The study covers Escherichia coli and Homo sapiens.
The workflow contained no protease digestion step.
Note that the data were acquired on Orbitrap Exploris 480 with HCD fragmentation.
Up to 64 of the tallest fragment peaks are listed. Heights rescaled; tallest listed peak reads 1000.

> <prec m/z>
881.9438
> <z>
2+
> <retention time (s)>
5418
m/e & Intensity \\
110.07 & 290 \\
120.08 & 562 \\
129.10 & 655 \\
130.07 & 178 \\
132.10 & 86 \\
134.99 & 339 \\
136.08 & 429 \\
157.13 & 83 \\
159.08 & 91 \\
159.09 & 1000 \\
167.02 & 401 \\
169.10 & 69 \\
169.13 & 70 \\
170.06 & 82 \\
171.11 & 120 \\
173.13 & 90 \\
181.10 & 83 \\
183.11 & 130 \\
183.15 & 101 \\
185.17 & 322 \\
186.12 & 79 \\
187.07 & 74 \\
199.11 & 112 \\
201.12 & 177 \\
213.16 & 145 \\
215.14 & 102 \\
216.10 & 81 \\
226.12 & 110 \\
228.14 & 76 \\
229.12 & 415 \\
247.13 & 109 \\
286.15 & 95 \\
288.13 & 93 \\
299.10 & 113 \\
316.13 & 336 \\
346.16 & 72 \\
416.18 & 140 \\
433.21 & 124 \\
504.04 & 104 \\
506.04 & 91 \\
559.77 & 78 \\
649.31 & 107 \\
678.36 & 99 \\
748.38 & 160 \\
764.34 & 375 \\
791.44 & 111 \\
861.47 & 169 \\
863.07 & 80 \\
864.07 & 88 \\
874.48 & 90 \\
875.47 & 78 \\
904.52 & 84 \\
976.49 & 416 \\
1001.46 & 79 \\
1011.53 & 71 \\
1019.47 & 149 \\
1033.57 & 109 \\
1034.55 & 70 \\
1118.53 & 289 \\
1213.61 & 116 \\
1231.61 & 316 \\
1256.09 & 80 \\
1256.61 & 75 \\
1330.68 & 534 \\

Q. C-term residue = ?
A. V, that is, valine.

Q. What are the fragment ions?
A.
mz,ion
110.07,imm H
159.09,imm W
185.17,a2
213.16,b2
229.12,y2-H2O
247.13,y2
433.21,y3
649.31,int. PDHWL
748.38,b6
764.34,int. PDHWLD
861.47,b7
976.49,b8
1213.61,b11-H2O
1231.61,b11
1330.68,b12

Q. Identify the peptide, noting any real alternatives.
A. VIPDHWLDPSAVWEV
P(correct): 99%
Other possibilities: none close

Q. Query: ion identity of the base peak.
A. Peak at m/z 159.09, assigned imm W: the immonium ion of tryptophan.

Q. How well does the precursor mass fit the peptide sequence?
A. The calculated m/z equals 881.9436; accordingly, the error equals +0.2 ppm.